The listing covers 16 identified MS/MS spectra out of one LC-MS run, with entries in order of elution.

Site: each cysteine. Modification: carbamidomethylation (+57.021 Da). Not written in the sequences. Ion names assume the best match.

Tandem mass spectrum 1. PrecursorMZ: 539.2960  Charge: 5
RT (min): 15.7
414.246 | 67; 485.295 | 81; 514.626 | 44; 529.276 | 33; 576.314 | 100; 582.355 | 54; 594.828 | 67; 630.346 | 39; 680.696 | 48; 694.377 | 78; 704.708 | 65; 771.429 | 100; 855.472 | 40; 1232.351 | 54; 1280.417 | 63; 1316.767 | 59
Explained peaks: 594.828 is y13++, 630.346 is y14++, 694.377 is y15++, 771.429 is y17++, 414.246 is b3+, 529.276 is b4+, 855.472 is b7+, 576.314 is b10++, 680.696 is b20+++
Peptide: RKEDTPKPAQPGQAPRPAGGAPAAPRA
Certainty: probable

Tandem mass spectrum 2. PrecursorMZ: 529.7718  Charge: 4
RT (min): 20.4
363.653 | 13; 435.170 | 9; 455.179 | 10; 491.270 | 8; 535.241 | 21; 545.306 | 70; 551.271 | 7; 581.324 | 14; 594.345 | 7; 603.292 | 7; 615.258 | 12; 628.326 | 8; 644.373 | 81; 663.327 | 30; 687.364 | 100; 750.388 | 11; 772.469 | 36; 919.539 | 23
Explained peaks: 545.306 is y5+, 644.373 is y6+, 772.469 is y7+, 919.539 is y8+, 581.324 is y10++, 687.364 is y12++, 663.327 is y17+++, 628.326 is b5+, 535.241 is b9++
Peptide: KYQAHDPDNQFKVGDVVR
Certainty: secure

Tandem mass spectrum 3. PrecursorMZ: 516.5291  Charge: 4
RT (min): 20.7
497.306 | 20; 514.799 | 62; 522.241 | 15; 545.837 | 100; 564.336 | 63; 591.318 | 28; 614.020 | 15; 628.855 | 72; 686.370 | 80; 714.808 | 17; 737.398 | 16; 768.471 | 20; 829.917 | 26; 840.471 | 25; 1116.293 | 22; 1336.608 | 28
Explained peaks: 514.799 is y8++, 564.336 is y9++, 628.855 is y10++, 686.370 is y11++, 829.917 is y14++, 591.318 is b5+
Peptide: KIYGETDEVNRVQKDIR
Certainty: probable

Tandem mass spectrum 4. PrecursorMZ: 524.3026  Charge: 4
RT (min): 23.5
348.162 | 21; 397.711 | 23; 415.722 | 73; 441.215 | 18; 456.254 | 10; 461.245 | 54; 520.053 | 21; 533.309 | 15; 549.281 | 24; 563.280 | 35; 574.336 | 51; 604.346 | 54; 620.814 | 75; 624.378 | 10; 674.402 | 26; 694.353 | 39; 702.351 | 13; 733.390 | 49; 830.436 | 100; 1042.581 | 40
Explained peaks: 533.309 is y4+, 604.346 is y5+, 733.390 is y6+, 830.436 is y7+, 415.722 is y7++, 1042.581 is y9+, 456.254 is y8-H2O++, 348.162 is b3-NH3+, 461.245 is b4-NH3+, 574.336 is b5-NH3+, 624.378 is b11-NH3++, 520.053 is precursor-NH3++++, 674.402 is internal PNHILV
Peptide: QHVIIPNHILVPEAERTK
Certainty: probable

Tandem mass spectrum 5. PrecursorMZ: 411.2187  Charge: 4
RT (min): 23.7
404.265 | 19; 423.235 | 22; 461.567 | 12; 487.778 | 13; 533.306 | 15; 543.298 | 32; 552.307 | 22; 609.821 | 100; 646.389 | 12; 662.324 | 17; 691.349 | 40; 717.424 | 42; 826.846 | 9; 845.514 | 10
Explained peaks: 404.265 is y3+, 533.306 is y4+, 646.389 is y5+, 717.424 is y6+, 845.514 is y7+, 487.778 is y8++, 552.307 is y9++, 609.821 is y10++, 691.349 is y11++, 543.298 is y9-H2O++
Peptide: FIYDEEKALEKTR
Certainty: secure

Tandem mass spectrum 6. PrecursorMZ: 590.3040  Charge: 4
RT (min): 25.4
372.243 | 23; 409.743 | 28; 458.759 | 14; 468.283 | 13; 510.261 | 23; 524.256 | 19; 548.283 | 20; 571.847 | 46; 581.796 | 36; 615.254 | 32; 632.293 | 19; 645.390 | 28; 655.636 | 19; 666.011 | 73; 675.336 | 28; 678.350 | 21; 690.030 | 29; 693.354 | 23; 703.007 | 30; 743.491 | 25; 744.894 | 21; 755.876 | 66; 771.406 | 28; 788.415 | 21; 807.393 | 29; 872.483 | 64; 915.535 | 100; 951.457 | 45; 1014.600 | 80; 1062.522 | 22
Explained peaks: 743.491 is y6+, 372.243 is y6++, 915.535 is y8+, 1014.600 is y9+, 571.847 is y10++, 645.390 is y11++, 872.483 is y15++, 666.011 is y17+++, 615.254 is b5+
Peptide: YQAHDPDNQFKVGDVVRLEK
Certainty: probable

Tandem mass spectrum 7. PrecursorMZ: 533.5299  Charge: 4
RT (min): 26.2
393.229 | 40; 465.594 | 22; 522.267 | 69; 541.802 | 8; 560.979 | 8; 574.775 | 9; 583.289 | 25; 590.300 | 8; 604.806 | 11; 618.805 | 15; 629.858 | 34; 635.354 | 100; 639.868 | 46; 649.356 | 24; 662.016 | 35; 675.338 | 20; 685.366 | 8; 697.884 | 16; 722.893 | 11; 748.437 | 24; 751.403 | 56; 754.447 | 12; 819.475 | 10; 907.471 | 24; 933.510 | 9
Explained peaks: 393.229 is y3+, 522.267 is y4+, 635.354 is y5+, 748.437 is y6+, 819.475 is y7+, 933.510 is y8+, 907.471 is y15++, 662.016 is y17+++
Peptide: FAVDEHNKKENALLEFAR
Certainty: probable

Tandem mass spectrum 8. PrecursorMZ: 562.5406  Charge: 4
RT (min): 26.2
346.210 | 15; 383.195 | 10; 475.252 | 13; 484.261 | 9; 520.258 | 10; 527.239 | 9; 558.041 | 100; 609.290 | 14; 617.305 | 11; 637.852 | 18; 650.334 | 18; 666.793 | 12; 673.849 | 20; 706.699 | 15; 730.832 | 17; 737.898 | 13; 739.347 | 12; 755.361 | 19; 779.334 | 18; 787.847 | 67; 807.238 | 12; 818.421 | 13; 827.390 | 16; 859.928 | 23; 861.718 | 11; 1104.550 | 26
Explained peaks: 346.210 is y4+, 475.252 is y5+, 818.421 is y8+, 637.852 is y12++, 737.898 is y14++, 859.928 is y16++, 706.699 is y20+++, 383.195 is b4-H2O+, 755.361 is b7-H2O+, 827.390 is b8-NH3+, 558.041 is precursor-H2O++++
Peptide: EGITKDEAEEAKKTLEEAGAK
Certainty: probable

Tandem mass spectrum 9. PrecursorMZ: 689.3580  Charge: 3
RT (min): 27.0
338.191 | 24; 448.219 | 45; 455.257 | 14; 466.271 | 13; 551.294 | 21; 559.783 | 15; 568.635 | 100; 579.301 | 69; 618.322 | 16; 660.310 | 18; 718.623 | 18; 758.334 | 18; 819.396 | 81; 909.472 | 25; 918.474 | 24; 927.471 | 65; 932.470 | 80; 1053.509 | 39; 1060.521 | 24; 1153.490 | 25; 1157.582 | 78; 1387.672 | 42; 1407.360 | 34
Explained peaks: 448.219 is y3+, 819.396 is y6+, 932.470 is y7+, 1060.521 is y8+, 1157.582 is y9+, 579.301 is y9++, 1387.672 is y11+, 618.322 is y15+++, 551.294 is b5+, 909.472 is b8+
Peptide: NVSHLKTEPQLELEWDK
Certainty: probable

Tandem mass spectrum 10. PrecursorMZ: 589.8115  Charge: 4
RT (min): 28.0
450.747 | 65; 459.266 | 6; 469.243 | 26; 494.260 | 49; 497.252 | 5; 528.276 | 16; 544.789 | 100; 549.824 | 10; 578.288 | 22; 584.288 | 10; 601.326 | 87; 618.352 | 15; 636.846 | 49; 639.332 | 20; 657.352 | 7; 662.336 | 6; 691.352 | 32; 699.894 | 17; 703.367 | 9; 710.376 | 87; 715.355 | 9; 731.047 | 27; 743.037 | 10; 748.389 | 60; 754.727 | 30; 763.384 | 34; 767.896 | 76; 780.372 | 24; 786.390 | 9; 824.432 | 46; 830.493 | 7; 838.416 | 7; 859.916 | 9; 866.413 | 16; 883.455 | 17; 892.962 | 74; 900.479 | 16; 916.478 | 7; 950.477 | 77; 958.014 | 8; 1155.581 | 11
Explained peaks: 900.479 is y9+, 450.747 is y9++, 494.260 is y10++, 544.789 is y11++, 601.326 is y12++, 636.846 is y13++, 710.376 is y14++, 767.896 is y15++, 824.432 is y16++, 892.962 is y17++, 748.389 is y21+++, 469.243 is b8++, 1155.581 is b10+, 578.288 is b10++, 639.332 is y7-NH3+, 786.390 is y8-NH3+, 883.455 is y9-NH3+, 691.352 is b6-H2O+
Peptide: LDSQKHIDFALTSPFGGGRPGR
Certainty: probable

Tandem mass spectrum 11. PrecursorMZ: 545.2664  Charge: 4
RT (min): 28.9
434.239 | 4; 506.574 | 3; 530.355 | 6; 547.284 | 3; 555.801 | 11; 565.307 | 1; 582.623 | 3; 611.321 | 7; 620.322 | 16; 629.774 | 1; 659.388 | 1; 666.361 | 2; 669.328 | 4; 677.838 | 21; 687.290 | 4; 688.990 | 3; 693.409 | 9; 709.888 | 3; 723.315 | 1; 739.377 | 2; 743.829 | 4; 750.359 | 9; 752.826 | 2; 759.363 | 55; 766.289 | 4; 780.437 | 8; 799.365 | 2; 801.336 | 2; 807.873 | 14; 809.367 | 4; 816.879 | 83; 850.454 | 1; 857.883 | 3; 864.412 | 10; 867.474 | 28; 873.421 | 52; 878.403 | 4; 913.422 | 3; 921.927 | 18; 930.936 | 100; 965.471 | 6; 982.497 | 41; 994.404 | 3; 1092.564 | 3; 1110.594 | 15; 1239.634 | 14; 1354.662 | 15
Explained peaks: 693.409 is y5+, 780.437 is y6+, 867.474 is y7+, 434.239 is y7++, 982.497 is y8+, 1110.594 is y9+, 555.801 is y9++, 1239.634 is y10+, 620.322 is y10++, 1354.662 is y11+, 677.838 is y11++, 759.363 is y12++, 506.574 is y12+++, 816.879 is y13++, 873.421 is y14++, 582.623 is y14+++, 930.936 is y15++, 688.990 is y17+++, 965.471 is y8-NH3+, 547.284 is y9-NH3++, 611.321 is y10-H2O++, 669.328 is y11-NH3++, 750.359 is y12-H2O++, 807.873 is y13-H2O++, 864.412 is y14-H2O++, 921.927 is y15-H2O++
Peptide: IGFDLDYDEKDSSYNRIK
Certainty: secure

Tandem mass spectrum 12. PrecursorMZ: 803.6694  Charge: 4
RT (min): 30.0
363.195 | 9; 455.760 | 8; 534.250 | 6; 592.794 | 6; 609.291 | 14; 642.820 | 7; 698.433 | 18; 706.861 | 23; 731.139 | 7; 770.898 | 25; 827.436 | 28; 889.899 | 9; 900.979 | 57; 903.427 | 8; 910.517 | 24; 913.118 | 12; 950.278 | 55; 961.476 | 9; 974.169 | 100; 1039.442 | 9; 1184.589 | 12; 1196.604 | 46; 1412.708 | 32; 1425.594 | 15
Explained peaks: 698.433 is y6+, 910.517 is y8+, 455.760 is y8++, 1184.589 is y10+, 592.794 is y10++, 1412.708 is y12+, 706.861 is y12++, 770.898 is y13++, 827.436 is y14++, 900.979 is y15++, 1196.604 is y20++, 974.169 is y25+++
Peptide: YKALSEKYDDVVFLKLDCNPDNRPLAK
Certainty: probable

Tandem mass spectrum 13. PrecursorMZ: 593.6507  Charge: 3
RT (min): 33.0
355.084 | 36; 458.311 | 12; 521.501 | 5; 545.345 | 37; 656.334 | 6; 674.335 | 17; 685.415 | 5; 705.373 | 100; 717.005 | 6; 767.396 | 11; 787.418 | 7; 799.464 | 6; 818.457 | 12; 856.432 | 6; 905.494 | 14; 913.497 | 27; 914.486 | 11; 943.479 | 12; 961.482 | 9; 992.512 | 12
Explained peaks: 458.311 is y4+, 545.345 is y5+, 705.373 is y6+, 818.457 is y7+, 905.494 is y8+, 992.512 is y9+, 674.335 is b6+, 787.418 is b7+, 961.482 is b9+, 656.334 is b6-H2O+, 856.432 is b8-H2O+, 943.479 is b9-H2O+
Peptide: SKVETELSSICSGILR
Certainty: probable

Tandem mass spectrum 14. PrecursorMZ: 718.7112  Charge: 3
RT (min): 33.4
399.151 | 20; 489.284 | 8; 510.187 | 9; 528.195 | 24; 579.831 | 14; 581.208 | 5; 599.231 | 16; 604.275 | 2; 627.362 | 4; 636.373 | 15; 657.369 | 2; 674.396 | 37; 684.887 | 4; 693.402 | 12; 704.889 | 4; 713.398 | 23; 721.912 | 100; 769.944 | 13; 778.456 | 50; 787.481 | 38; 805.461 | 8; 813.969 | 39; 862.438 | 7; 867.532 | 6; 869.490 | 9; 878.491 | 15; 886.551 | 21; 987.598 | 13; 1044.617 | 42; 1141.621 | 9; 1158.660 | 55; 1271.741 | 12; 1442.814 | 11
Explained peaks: 489.284 is y4+, 674.396 is y6+, 787.481 is y7+, 886.551 is y8+, 987.598 is y9+, 1044.617 is y10+, 1158.660 is y11+, 579.831 is y11++, 1271.741 is y12+, 636.373 is y12++, 693.402 is y13++, 1442.814 is y14+, 721.912 is y14++, 778.456 is y15++, 813.969 is y16++, 878.491 is y17++, 399.151 is b4+, 528.195 is b5+, 599.231 is b6+, 657.369 is y6-NH3+, 1141.621 is y11-NH3+, 627.362 is y12-H2O++, 684.887 is y13-NH3++, 713.398 is y14-NH3++, 769.944 is y15-NH3++, 805.461 is y16-NH3++, 869.490 is y17-H2O++, 510.187 is b5-H2O+
Peptide: [Gln->pyro-Glu]-QSAEEAIGNLNGTVIGKNTVR
Certainty: secure

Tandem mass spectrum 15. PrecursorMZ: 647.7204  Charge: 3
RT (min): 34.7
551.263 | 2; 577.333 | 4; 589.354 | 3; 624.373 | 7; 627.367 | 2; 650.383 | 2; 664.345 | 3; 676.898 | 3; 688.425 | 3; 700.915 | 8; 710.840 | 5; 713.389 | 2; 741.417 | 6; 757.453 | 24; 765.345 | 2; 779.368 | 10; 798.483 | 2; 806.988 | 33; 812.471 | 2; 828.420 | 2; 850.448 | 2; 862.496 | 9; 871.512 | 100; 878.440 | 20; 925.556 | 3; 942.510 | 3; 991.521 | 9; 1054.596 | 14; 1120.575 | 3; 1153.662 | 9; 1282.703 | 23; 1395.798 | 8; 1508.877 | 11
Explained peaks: 589.354 is y5+, 688.425 is y6+, 650.383 is y11++, 700.915 is y12++, 757.453 is y13++, 806.988 is y14++, 871.512 is y15++, 627.367 is b11++, 676.898 is b12++, 741.417 is b13++, 798.483 is y14-NH3++, 862.496 is y15-H2O++, 624.373 is b6-H2O+
Peptide: AKEVITNRDILVELLSK
Certainty: secure

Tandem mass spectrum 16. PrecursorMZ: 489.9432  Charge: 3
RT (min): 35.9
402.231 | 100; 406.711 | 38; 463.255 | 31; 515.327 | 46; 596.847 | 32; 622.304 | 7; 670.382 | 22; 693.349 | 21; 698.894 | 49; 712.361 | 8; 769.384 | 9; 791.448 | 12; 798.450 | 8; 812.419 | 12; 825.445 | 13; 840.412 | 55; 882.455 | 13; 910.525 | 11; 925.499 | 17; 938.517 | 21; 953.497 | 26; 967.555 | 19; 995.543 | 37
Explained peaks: 402.231 is y4+, 515.327 is y5+, 596.847 is y10++, 670.382 is y11++, 698.894 is y12++, 693.349 is b6+, 840.412 is b7+, 953.497 is b8+, 812.419 is a7+
Peptide: AGFFRNFLLPTGK
Certainty: secure

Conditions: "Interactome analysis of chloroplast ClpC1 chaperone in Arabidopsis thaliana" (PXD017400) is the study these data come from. The sample comes from Arabidopsis thaliana. Recorded for this sample: material: rosette leaf, StrepTactin affinity eluate. The proteins had been digested by trypsin. Measurements were performed with Q Exactive as the instrument.